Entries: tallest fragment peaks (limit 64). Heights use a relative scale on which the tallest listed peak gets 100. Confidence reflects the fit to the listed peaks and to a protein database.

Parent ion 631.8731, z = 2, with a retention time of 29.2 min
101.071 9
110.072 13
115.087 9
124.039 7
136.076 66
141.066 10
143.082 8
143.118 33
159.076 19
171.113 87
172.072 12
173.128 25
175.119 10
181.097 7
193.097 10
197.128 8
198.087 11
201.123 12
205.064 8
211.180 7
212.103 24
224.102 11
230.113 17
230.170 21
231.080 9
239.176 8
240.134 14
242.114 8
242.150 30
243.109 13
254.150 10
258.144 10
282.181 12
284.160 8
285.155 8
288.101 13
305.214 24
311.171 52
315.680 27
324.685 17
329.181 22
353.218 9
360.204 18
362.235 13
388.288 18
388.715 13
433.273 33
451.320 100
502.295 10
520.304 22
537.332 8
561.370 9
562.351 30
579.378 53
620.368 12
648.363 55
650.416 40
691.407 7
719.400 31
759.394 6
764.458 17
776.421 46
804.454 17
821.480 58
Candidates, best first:
1) VAASIGNAQK(+304.21) | 99%
Theoretical neutral mass: 1261.7315 Da
Precursor mass error: +0.1 ppm
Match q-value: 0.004
Protein match: PDZ and LIM domain protein 1 (PDLIM1, O00151)
Protein positions: 247-256
Precursor neutral mass: 1261.732 Da
Order taken from the database: V1-A2
Assignments: immonium Q (101.071) | internal AA-28 (115.087) | internal AS-18 (141.066) | internal AA (143.082) | a(2) (143.118) | internal AS (159.076) | b(2) (171.113) | internal GN (172.072) | internal SI-28 (173.128) | internal SI (201.123) | internal AAS-18 (212.103) | internal AAS (230.113) | internal SIG-18 (240.134) | b(3) (242.150) | internal GNA (243.109) | internal SIG (258.144) | internal IGN (285.155) | cleaved tag (305.214) | b(4)-18 (311.171) | b(4) (329.181) | y(1) (451.320) | y(7)-18(2+) (502.295) | y(2)-18 (561.370) | y(2)-17 (562.351) | y(2) (579.378) | y(3) (650.416) | y(4) (764.458) | y(5)-17 (804.454) | y(5) (821.480)

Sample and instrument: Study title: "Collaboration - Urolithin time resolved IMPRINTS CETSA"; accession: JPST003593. Organism: Homo sapiens. Conditions of this sample: strain: HEK293; material: cells; fraction: 8. Peptides were generated by digestion with trypsin. Instrument and fragmentation method: Q Exactive, HCD.